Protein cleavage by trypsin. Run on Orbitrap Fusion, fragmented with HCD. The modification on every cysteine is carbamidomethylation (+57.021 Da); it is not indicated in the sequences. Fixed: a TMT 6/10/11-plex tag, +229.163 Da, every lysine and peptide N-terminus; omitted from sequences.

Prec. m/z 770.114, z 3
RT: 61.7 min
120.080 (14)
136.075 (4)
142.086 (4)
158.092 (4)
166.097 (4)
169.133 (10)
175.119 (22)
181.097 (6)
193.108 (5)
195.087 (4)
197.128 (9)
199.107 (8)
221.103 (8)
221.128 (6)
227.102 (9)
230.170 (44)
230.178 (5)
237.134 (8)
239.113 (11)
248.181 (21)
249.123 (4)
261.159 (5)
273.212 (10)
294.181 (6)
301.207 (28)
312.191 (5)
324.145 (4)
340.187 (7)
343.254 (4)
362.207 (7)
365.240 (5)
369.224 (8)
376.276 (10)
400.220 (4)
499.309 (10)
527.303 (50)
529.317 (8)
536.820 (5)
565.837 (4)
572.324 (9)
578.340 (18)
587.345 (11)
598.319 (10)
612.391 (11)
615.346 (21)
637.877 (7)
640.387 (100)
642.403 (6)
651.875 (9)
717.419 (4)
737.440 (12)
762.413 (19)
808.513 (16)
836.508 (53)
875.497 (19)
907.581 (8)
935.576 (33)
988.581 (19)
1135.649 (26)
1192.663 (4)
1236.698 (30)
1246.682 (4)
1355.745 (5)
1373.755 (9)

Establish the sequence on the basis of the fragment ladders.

Precursor neutral mass is 2307.320 Da (m/z 770.114, charge state 3+).

y ions read from the C-terminal end; the starting point is water plus a proton (19.018):
y1 175.119: +156.101 = R
y ion 615.346: +440.227 = residues not identified by this step
y ion 762.413: +147.067 = F
y ion 875.497: +113.084 = L/I
y ion 988.581: +113.084 = L/I
y ion 1135.649: +147.068 = F
y ion 1236.698: +101.049 = T
y ion 1373.755: +137.057 = H
What is left from the last y ion to MH+: 934.57 = residues not identified by this step

Reading the b ions from the N-terminus, with a proton (1.007) as the start:
b1 301.207: +300.200 = A with the terminal +229.16
b3 527.303: +226.096 = a gap (could be E + P, in either order)
b4 640.387: +113.084 = L/I
b5 737.440: +97.053 = P
b6 836.508: +99.068 = V
b7 935.576: +99.068 = V

Sequence with mass gaps: A(226.096 Da)LPVVHTFLLF(440.227 Da)R. L is written for L/I.

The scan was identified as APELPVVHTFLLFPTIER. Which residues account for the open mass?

226.096 = PE (calculated 226.095)
440.227 = PTIE (calculated 440.227)
Peptide mass: 2307.319 Da (calculated).

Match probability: 0.99
Ion assignments: 120.080 (immonium F); 158.092 (y1-NH3); 169.133 (internal PV-CO); 175.119 (y1); 181.097 (internal PT-H2O); 197.128 (internal PV); 199.107 (internal PT); 221.103 (internal HT-H2O); 221.128 (internal TF-CO); 227.102 (internal PE); 230.170 (tag ion); 237.134 (internal VH); 239.113 (internal HT); 249.123 (internal TF); 261.159 (internal FL); 273.212 (a1); 294.181 (internal PTI-H2O); 301.207 (b1); 312.191 (internal PTI); 340.187 (internal PEL); 362.207 (internal TFL); 400.220 (y3-NH3); 499.309 (a3); 527.303 (b3); 536.820 (b8²⁺); 578.340 (b9-H2O²⁺); 587.345 (b9²⁺); 598.319 (y5-NH3); 612.391 (a4); 615.346 (y5); 640.387 (b4); 651.875 (b10-H2O²⁺); 717.419 (b11²⁺); 737.440 (b5); 762.413 (y6); 808.513 (a6); 836.508 (b6); 875.497 (y7); 907.581 (a7); 935.576 (b7); 988.581 (y8); 1135.649 (y9); 1236.698 (y10); 1355.745 (y11-H2O); 1373.755 (y11)